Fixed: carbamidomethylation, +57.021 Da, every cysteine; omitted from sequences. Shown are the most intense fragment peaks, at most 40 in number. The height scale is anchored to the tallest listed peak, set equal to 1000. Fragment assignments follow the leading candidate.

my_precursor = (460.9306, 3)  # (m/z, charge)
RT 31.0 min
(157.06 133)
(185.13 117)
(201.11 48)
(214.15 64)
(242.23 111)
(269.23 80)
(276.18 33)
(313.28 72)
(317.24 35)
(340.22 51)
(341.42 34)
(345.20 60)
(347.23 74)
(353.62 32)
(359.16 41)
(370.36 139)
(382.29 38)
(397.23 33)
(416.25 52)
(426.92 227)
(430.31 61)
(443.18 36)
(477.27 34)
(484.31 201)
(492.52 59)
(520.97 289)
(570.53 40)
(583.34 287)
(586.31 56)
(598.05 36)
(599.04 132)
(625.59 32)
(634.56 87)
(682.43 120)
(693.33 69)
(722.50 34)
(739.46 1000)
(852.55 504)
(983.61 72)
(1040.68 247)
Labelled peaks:
157.06  y1-18 or a2
185.13  b2
214.15  a3
242.23  b3
276.18  y2
347.23  y3
370.36  y7^2+
426.92  y8^2+
484.31  y4
492.52  y9^2+
520.97  y10^2+
570.53  y11^2+
583.34  y5
599.04  y12^2+
634.56  y13^2+
682.43  y6
722.50  y7-17
739.46  y7
852.55  y8
983.61  y9
1040.68  y10
Call: LAGVGMLGVVHATR
Match probability: 99%
Lower-ranked matches: nothing close
Molecular formula: C60H105N19O16S
Calculated mass: 1379.7707 Da
Precursor mass error: -0.6 ppm
Intensity explained: 82%
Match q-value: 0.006
Order not fixed by the main ion series: T13-R14

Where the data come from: Sample details: run type: fraction series; organism: Candidatus Nanohaloarchaeum antarcticus with Halorubrum lacusprofundi (enrichment co-culture); material: cells (whole cell protein extract); extract: SDS-PAGE gel slice, in-gel trypsin digest; fraction: gel slice 95-175 kDa. Enzyme used for proteolysis: trypsin. The mass spectrometer used for acquisition was Orbitrap Fusion Lumos. Expect fragment mass errors of up to 0.5 m/z.